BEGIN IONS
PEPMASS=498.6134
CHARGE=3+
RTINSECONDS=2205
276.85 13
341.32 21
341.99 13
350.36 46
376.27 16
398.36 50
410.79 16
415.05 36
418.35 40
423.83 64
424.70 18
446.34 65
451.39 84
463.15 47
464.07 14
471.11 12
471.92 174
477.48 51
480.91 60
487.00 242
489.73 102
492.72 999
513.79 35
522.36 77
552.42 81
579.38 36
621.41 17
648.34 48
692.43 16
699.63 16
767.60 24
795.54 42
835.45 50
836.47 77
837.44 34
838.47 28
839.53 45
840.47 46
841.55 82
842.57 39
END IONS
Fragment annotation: y1 451.39, y2 552.42, y3^2 350.36, y4^2 423.83, y5^2 480.91, b3 648.34, b4 795.54, b4^2 398.36, b5^2 or y5-H2O^2 471.92, parent-H2O^3 492.72
Top hit: (+304.21)-QTNFM(+15.99)TK(+304.21)
Estimated probability: 0.98
Modifications: a TMTpro tag on the N-terminus, oxidation on M5 and a TMTpro tag on K7
Elemental formula: C53[13C]14H110N12[15N]4O19S
Calculated mass: 1492.8205 Da
Matched intensity: 55%
Backbone bonds with an ion: 5 of 6
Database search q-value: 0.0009
Protein match: Tyrosine--tRNA ligase, cytoplasmic (YARS1, P54577)
Taxon: Homo sapiens
Neutral mass: 1492.818 Da

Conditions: The material is from Homo sapiens. Urea lysis, reduction/alkylation, LysC/trypsin digestion, TMTpro 16-plex labelling, high-pH RP fractionation (24 proteome fractions; Fe-NTA then TiO2 phosphoenrichment), nanoLC C18 120 min on Orbitrap Fusion Lumos, SPS-MS3 for proteome, HCD MS2 for phosphoproteome. Protease: trypsin. Recorded with CID fragmentation (instrument: Orbitrap Fusion Lumos). MS2 resolution: low (0.5 m/z tolerance).